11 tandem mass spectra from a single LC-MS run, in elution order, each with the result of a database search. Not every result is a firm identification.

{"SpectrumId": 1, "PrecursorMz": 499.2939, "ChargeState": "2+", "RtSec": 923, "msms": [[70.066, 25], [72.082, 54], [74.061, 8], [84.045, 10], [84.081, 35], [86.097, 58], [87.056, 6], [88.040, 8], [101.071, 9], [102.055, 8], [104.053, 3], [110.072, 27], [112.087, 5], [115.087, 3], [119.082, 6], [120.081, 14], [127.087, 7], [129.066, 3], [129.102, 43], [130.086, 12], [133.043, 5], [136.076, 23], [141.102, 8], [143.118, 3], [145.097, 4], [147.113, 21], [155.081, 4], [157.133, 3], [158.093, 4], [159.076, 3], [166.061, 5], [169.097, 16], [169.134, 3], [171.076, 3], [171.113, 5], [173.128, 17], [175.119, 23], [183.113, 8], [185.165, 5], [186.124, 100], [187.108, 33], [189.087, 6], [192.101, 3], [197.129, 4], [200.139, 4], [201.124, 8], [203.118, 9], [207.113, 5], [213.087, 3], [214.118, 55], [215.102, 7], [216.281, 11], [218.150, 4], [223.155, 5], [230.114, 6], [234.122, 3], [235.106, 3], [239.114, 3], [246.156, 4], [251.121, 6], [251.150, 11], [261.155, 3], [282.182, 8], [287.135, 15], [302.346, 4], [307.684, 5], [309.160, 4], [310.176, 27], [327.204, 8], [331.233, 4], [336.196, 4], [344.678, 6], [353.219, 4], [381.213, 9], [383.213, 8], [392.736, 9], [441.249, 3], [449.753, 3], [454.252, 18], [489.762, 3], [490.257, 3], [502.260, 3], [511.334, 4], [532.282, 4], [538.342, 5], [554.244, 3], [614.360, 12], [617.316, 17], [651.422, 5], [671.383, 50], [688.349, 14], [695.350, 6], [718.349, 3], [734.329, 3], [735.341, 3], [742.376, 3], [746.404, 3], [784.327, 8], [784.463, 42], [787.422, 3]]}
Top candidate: VNIPKEAAR (likely, 75%) or none of these (unlikely, 25%)
Annotated peaks:
70.066	imm(P)
72.082	imm(V)
84.045	imm(E-H2O)
84.081	imm(K-NH3)
86.097	imm(L/I)
87.056	imm(N)
102.055	imm(E)
112.087	imm(R-NH3)
158.093	y1-NH3
175.119	y1
186.124	a2
214.118	b2
246.156	y2
310.176	b3-NH3
327.204	b3
336.196	y6(2+)
392.736	y7(2+)
441.249	y8-NH3(2+)
671.383	y6
784.463	y7

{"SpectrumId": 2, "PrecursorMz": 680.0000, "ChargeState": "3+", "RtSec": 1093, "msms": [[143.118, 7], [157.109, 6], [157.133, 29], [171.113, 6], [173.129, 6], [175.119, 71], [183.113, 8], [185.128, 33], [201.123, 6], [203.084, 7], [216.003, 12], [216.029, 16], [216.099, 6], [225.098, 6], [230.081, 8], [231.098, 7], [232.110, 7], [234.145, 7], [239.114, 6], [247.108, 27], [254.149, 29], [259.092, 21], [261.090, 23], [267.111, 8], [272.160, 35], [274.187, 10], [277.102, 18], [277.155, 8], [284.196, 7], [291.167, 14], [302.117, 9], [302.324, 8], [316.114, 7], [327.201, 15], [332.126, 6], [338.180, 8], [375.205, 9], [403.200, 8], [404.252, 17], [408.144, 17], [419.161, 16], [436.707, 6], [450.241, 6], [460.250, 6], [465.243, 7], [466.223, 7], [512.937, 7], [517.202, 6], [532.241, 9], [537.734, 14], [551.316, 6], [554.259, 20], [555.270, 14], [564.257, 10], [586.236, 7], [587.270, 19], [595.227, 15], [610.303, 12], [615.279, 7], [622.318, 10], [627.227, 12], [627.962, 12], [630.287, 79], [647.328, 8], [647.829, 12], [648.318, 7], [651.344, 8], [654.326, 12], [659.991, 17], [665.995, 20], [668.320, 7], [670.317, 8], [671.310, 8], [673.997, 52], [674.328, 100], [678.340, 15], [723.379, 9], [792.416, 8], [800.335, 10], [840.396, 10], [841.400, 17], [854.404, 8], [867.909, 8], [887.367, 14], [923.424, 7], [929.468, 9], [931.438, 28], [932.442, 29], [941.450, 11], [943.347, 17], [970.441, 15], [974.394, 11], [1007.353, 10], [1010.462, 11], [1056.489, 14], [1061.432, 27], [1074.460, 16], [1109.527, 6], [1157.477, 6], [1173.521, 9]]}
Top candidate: (ac)-MQAESAPRPERPERGER (probable, 90%)
Annotated peaks:
157.109	y1-H2O
175.119	y1
302.117	b2
450.241	y7(2+)
622.318	y16(3+)
648.318	b11(2+)
673.997	p-H2O(3+)
674.328	p-NH3(3+)
867.909	b15(2+)
923.424	b16-H2O(2+)
932.442	b16(2+)
1010.462	b9
Apparently also in the isolation window: GLQSSSGSSSFC(cam)R, 2+, precursor 680.30. Ions: b2 171.113, y7 800.335, y8 887.367, y9 974.394, y10 1061.432

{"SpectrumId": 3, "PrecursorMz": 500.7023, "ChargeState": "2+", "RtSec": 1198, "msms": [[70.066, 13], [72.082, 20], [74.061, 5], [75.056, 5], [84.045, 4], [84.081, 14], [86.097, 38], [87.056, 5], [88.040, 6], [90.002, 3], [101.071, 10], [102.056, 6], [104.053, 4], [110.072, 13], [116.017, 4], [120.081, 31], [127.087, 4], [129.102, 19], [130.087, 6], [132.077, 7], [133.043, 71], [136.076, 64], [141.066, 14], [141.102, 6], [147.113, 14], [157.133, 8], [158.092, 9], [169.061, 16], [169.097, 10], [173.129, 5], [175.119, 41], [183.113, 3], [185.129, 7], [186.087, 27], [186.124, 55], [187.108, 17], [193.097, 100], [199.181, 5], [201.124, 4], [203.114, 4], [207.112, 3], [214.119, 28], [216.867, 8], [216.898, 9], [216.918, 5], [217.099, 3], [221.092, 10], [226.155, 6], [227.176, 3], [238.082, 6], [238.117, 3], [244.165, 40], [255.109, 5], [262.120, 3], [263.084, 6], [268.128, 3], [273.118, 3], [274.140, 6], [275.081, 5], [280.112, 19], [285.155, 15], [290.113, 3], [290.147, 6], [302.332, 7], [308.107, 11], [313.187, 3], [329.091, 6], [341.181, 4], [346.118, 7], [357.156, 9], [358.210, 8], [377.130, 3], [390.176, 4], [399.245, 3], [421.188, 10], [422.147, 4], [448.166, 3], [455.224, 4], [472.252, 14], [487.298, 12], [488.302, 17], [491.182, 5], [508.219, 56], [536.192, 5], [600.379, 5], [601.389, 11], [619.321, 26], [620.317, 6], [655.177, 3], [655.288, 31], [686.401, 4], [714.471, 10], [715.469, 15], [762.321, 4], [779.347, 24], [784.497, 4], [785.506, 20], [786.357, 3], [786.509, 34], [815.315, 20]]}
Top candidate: ANC(cam)FSMDR (confident, 99%)
Annotated peaks:
87.056	imm(N)
88.040	imm(D)
104.053	imm(M)
120.081	imm(F)
133.043	imm(C(cam))
158.092	a2
169.061	b2-NH3
175.119	y1
186.087	b2
273.118	y2-NH3
290.147	y2
329.091	b3-NH3
346.118	b3
421.188	y3
422.147	NC(cam)F internal
508.219	y4
655.288	y5
815.315	y6
Apparently also in the isolation window: GYC(cam)FNNPK, 2+, precursor 500.22. Ions: y1 147.113, b2 221.092, y2 244.165, y3 358.210, y4 472.252, y5 619.321, y6 779.347

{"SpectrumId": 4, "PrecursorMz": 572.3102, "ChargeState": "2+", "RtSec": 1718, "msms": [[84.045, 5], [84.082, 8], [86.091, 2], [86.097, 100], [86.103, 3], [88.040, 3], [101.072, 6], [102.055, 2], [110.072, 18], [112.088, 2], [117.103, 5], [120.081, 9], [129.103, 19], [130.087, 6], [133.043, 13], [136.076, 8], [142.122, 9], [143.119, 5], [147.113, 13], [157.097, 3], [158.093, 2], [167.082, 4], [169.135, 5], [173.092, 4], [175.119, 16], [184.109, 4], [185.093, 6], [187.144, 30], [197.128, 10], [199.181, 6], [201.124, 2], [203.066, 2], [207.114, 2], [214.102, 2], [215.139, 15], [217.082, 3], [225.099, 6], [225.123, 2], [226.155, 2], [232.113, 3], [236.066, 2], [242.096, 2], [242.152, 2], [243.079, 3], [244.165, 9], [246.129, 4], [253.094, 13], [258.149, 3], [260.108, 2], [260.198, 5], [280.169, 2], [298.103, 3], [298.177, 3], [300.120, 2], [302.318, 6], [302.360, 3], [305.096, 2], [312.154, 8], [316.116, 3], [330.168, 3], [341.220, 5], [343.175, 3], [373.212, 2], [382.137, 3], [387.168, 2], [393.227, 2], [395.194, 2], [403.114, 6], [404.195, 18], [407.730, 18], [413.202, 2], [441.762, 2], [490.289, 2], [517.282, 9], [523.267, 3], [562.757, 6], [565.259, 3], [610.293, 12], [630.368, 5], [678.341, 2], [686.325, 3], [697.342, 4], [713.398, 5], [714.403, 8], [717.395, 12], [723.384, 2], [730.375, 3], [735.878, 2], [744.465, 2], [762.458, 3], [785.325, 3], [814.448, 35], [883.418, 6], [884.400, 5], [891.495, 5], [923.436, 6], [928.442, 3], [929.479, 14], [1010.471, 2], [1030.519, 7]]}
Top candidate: ITDPSLIC(cam)PK (probable, 85%) or ITDPSLLC(cam)PK (unlikely, 15%)
Annotated peaks (first sequence):
84.082	imm(K-NH3)
86.097	imm(L/I)
88.040	imm(D)
129.103	y1-H2O
130.087	y1-NH3
133.043	imm(C(cam))
147.113	y1
157.097	PS-CO internal
167.082	PS-H2O internal
185.093	PS internal
187.144	a2
197.128	b2-H2O
201.124	SL internal
215.139	b2
217.082	TD internal
226.155	y2-H2O
244.165	y2
298.177	PSL internal
300.120	DPS internal
312.154	b3-H2O
330.168	b3
387.168	y3-NH3
404.195	y3
407.730	y7(2+)
413.202	DPSL internal
517.282	y4
630.368	y5
717.395	y6
814.448	y7
929.479	y8
1030.519	y9

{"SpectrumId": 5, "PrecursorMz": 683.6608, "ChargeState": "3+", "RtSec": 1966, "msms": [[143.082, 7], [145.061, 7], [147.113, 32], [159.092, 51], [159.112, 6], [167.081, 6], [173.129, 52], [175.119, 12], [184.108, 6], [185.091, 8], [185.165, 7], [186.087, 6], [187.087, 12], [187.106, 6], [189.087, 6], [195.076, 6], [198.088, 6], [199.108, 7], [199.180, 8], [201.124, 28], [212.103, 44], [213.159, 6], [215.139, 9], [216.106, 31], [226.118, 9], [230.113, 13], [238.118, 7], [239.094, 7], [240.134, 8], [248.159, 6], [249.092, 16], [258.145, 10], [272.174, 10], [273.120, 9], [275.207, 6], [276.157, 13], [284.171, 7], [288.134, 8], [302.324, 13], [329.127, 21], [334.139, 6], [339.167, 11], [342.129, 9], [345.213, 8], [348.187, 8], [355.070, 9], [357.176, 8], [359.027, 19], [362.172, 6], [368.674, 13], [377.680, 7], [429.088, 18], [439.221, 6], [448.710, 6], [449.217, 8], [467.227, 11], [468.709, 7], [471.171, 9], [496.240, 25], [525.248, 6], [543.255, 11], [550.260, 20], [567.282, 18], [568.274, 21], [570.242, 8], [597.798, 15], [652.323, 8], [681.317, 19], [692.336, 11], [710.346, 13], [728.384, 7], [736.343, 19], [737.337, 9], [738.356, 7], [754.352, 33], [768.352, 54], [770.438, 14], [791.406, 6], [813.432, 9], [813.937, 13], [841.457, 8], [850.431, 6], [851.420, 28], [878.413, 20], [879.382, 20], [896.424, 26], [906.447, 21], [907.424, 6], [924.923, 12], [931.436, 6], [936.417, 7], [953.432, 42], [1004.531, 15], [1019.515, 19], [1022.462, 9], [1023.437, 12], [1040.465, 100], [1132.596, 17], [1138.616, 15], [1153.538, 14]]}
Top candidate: AAPNPSATWISGQSNAGYEK (confident, 99%)
Annotated peaks:
143.082	b2
147.113	y1
159.092	imm(W)
240.134	b3
258.145	y2-H2O
273.120	SGQ internal
276.157	y2
357.176	PSAT internal
439.221	y3
448.710	y8(2+)
467.227	PNPSA internal
468.709	y9-NH3(2+)
496.240	y4
543.255	PSATW internal
567.282	y5
568.274	y11-H2O(2+)
681.317	y6
692.336	b8-H2O
710.346	b8
768.352	y7
878.413	b9-H2O
896.424	b9
953.432	y9
1022.462	y10-H2O
1023.437	y10-NH3
1040.465	y10
1153.538	y11

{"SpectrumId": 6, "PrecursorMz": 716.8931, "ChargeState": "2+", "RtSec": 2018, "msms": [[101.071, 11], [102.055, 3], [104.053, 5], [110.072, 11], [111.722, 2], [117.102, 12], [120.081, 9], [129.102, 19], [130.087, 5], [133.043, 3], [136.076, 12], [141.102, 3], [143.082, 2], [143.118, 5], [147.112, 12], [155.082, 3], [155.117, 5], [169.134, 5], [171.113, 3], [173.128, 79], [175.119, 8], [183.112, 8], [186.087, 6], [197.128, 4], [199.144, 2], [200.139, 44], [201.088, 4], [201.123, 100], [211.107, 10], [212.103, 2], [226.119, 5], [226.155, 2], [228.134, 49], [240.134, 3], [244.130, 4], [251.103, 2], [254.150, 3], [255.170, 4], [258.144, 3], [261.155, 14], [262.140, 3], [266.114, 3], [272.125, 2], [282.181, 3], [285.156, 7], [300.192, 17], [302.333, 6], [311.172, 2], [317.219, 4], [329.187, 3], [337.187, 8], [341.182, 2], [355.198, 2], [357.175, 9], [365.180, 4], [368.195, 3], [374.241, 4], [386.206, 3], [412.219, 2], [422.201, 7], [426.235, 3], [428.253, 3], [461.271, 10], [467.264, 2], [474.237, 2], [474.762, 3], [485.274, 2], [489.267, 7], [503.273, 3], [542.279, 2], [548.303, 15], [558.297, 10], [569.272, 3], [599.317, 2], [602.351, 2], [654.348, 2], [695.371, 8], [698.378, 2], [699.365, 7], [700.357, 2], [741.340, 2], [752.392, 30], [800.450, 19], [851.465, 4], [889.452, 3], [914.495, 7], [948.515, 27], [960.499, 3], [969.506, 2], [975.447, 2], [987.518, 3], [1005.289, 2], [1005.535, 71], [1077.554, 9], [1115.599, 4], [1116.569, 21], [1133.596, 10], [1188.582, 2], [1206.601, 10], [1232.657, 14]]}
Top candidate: TVVQGPVGFSSINK (confident, 99%)
Annotated peaks:
101.071	imm(Q)
120.081	imm(F)
129.102	y1-H2O
130.087	y1-NH3
147.112	y1
155.082	GP internal
169.134	PV-CO internal
173.128	a2
183.112	b2-H2O
186.087	QG internal
197.128	PV internal
199.144	VV internal
201.123	b2
244.130	y2-NH3
254.150	GPV internal
261.155	y2
282.181	b3-H2O
285.156	VQG internal
300.192	b3
311.172	GPVG internal
374.241	y3
426.235	y8(2+)
428.253	b4
461.271	y4
467.264	b5-H2O
474.762	y9(2+)
485.274	b5
503.273	y10(2+)
548.303	y5
558.297	y11-H2O(2+)
695.371	y6
752.392	y7
851.465	y8
948.515	y9
987.518	y10-H2O
1005.535	y10
1116.569	y11-NH3
1133.596	y11
1232.657	y12
Apparently also in the isolation window: NIEYNPTINIDK, 2+, precursor 717.37. Ions: b2 228.134, y2 262.140, b3 357.175, y4 489.267, y5 602.351, y7 800.450, y8 914.495, y9 1077.554, y10 1206.601

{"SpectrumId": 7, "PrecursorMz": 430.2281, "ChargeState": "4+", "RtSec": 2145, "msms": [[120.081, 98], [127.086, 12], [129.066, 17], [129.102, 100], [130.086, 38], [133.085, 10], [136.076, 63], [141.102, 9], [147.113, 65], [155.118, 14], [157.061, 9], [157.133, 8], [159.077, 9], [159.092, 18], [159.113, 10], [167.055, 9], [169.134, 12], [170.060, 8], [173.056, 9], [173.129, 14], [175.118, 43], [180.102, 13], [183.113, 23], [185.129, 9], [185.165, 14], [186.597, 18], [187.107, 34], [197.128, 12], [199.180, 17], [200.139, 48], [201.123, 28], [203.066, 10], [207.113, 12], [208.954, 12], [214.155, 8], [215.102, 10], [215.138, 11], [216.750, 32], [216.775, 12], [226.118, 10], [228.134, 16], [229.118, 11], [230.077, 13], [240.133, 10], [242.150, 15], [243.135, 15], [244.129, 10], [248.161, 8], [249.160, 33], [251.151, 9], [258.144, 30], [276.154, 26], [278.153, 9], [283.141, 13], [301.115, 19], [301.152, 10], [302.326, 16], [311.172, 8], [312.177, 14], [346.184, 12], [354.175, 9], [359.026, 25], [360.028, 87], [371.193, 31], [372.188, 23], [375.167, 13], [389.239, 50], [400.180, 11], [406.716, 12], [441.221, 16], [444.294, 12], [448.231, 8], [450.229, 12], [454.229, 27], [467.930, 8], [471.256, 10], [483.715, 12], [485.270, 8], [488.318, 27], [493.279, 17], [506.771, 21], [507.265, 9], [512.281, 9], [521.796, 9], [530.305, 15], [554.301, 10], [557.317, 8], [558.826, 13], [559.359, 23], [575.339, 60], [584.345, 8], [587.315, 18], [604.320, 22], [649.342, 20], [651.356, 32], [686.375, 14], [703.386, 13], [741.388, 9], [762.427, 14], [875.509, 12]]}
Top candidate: AGDGVSDIQLIHDLHK (probable, 90%)
Annotated peaks:
129.066	b2
129.102	y1-H2O
130.086	y1-NH3
147.113	y1
301.115	b4
372.188	a5
400.180	b5
493.279	y8-H2O(2+)
512.281	y4
558.826	y9(2+)
649.342	y5
762.427	y6
875.509	y7

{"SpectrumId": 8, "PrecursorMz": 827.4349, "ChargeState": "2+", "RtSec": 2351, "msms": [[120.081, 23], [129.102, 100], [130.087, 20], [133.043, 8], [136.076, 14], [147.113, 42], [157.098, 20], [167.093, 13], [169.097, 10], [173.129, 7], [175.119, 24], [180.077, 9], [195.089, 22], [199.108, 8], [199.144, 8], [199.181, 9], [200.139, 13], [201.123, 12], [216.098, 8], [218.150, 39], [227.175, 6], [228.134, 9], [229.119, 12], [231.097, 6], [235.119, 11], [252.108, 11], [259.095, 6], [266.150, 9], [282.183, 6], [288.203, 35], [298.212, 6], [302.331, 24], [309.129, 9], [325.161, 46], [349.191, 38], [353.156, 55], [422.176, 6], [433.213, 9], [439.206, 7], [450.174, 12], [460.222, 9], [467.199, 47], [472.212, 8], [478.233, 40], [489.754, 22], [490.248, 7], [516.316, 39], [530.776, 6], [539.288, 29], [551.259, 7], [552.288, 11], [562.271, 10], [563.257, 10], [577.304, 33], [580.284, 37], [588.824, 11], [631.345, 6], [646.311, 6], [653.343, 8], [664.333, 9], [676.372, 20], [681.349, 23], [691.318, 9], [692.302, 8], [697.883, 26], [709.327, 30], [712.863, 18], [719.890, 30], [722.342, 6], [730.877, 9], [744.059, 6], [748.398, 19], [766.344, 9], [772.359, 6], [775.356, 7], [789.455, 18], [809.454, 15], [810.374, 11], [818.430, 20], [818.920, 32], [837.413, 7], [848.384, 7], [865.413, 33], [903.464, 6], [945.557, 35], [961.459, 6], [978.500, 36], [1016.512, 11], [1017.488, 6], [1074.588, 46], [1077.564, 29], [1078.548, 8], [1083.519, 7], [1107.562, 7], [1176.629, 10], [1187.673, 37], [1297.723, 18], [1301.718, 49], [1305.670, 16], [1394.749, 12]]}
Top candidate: SAGHNLEGVIVVEMAK (confident, 99%)
Annotated peaks:
129.102	y1-H2O
130.087	y1-NH3
147.113	y1
157.098	GV internal
167.093	GH-CO internal
195.089	GH internal
199.144	VV internal
200.139	y2-H2O
201.123	y2-NH3
216.098	b3
218.150	y2
228.134	NL internal
229.119	VE internal
252.108	HN internal
309.129	GHN internal
325.161	a4
349.191	y3
353.156	b4
433.213	b9(2+)
439.206	a5
450.174	b5-NH3
460.222	y4-H2O
467.199	b5
478.233	y4
489.754	b10(2+)
530.776	b11-NH3(2+)
539.288	b11(2+)
552.288	a6
562.271	b6-H2O
563.257	b6-NH3
577.304	y5
580.284	b6
588.824	b12(2+)
653.343	b13(2+)
676.372	y6
691.318	b7-H2O
692.302	b7-NH3
709.327	b7
719.890	y13(2+)
748.398	y14(2+)
766.344	b8
789.455	y7
818.430	p-H2O(2+)
818.920	p-NH3(2+)
848.384	b9-NH3
865.413	b9
978.500	b10
1074.588	y10
1077.564	b11
1176.629	b12
1187.673	y11
1301.718	y12
1305.670	b13

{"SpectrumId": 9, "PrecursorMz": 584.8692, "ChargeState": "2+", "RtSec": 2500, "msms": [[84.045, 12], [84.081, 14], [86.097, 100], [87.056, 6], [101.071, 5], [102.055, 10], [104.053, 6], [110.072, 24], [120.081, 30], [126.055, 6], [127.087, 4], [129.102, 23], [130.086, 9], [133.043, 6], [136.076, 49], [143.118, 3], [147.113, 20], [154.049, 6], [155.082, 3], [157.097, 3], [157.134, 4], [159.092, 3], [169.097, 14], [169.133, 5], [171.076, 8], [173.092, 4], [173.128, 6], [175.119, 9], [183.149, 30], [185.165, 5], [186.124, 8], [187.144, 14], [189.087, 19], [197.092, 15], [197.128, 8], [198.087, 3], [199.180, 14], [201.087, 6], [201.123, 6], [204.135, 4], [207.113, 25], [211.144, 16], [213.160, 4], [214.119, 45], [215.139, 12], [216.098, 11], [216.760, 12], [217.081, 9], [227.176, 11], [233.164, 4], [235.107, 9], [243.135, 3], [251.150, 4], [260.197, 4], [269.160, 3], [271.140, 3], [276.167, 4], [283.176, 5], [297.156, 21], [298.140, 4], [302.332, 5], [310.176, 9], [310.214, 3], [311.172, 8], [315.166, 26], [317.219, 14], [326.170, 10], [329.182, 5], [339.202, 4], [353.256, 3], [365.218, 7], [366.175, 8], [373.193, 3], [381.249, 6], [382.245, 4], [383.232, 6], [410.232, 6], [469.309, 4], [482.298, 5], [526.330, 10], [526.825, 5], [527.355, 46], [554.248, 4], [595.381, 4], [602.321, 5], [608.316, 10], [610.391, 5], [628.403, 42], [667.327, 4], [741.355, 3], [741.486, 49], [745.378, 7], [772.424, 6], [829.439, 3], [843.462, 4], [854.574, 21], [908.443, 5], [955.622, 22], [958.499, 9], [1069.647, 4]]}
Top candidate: VNTLITPLGLK (confident, 99%)
Annotated peaks:
84.081	imm(K-NH3)
86.097	imm(L/I)
87.056	imm(N)
129.102	y1-H2O
130.086	y1-NH3
147.113	y1
183.149	PL-CO internal
186.124	a2
187.144	TL-CO internal
197.092	b2-NH3
197.128	TL-H2O internal
198.087	NT-H2O internal
199.180	LI-CO internal
211.144	PL internal
214.119	b2
215.139	TL internal
216.098	NT internal
227.176	LI internal
260.197	y2
297.156	b3-H2O
298.140	b3-NH3
311.172	NTL-H2O internal
315.166	b3
317.219	y3
329.182	NTL internal
381.249	PLGL internal
469.309	y9-H2O(2+)
526.330	y10-H2O(2+)
526.825	y10-NH3(2+)
527.355	y5
610.391	y6-H2O
628.403	y6
741.486	y7
854.574	y8
955.622	y9

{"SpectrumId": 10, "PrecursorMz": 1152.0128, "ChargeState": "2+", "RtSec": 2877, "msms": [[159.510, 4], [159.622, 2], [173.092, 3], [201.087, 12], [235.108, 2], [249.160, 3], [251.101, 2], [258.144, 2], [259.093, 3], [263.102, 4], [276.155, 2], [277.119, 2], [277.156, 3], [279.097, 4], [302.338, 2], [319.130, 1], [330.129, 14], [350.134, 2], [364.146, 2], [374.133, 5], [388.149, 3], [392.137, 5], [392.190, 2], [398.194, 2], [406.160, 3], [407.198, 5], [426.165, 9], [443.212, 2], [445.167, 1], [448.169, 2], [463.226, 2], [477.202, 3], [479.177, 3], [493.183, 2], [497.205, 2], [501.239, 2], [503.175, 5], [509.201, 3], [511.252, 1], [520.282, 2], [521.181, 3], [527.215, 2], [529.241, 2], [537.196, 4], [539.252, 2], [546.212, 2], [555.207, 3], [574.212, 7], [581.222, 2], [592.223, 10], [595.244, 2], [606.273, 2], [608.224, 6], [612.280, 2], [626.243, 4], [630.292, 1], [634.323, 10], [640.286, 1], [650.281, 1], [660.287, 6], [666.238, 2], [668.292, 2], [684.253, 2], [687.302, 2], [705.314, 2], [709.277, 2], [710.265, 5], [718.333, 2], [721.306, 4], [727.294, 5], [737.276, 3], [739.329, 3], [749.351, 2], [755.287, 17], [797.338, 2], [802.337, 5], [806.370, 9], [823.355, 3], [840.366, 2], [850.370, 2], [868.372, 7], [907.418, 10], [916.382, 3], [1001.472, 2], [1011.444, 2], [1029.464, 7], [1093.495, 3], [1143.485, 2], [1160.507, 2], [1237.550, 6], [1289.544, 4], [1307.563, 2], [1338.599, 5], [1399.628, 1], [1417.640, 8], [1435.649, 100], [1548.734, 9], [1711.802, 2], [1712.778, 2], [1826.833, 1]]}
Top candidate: AEEFDYIPTSGWTGDNIMEK (confident, 99%)
Annotated peaks:
173.092	a2
201.087	b2
235.108	FD-CO internal
249.160	YI-CO internal
251.101	DY-CO internal
258.144	y2-H2O
259.093	EE internal
263.102	FD internal
276.155	y2
277.119	EF internal
277.156	YI internal
279.097	DY internal
330.129	b3
388.149	TGDN internal
406.160	EEF internal
407.198	y3
426.165	FDY internal
477.202	b4
520.282	y4
529.241	PTSGW internal
539.252	FDYI internal
555.207	EFDY internal
574.212	b5-H2O
592.223	b5
630.292	PTSGWT internal
634.323	y5
718.333	y13(2+)
727.294	a6
737.276	b6-H2O
749.351	y6
755.287	b6
806.370	y7
850.370	b7-H2O
868.372	b7
907.418	y8
1093.495	y9
1237.550	y11
1338.599	y12
1417.640	y13-H2O
1435.649	y13
1548.734	y14
1711.802	y15
1826.833	y16

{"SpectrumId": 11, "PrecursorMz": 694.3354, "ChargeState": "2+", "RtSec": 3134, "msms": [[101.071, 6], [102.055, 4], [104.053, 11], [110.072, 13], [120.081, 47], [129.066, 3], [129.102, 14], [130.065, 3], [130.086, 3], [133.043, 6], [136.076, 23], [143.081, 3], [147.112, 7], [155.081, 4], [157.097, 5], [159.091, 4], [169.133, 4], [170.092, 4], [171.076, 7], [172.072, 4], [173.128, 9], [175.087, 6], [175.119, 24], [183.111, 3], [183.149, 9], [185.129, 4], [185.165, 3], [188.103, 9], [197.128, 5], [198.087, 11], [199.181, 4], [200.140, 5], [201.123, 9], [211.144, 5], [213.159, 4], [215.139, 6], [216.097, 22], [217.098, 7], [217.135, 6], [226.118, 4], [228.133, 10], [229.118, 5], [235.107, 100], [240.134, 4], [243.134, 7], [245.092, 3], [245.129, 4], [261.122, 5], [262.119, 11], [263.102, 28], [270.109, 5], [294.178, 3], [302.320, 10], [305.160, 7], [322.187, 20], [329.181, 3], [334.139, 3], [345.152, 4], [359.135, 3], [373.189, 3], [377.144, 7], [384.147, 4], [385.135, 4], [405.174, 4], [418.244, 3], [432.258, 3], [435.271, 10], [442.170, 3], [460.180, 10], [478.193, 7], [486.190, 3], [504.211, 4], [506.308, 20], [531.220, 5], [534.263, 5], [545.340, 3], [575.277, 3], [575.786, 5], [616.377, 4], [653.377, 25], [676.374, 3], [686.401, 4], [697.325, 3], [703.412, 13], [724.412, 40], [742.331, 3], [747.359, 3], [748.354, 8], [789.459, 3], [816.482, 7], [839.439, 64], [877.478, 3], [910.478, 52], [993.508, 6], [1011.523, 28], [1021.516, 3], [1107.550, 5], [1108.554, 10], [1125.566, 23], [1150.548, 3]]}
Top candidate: DFNTADAFAIFR (confident, 99%)
Annotated peaks:
120.081	imm(F)
175.119	y1
185.129	AI internal
188.103	NT-CO internal
198.087	NT-H2O internal
216.097	NT internal
235.107	a2
245.092	b2-H2O
262.119	FN internal
263.102	b2
305.160	y2-NH3
322.187	y2
334.139	DAF internal
359.135	b3-H2O
377.144	b3
405.174	ADAF internal
418.244	y3-NH3
435.271	y3
460.180	b4-H2O
478.193	b4
506.308	y4
531.220	b5-H2O
653.377	y5
724.412	y6
839.439	y7
910.478	y8
993.508	y9-H2O
1011.523	y9
1107.550	y10-H2O
1125.566	y10

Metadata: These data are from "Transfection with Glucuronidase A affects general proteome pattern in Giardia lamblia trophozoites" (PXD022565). The sample derives from Giardia duodenalis assemblage B. The sample: strain: WBC6; material: trophozoites; genotype: wild type (untransfected); medium: modified TYI-S-33. Digestion of the proteins employed trypsin. Acquisition: HCD on Q Exactive HF.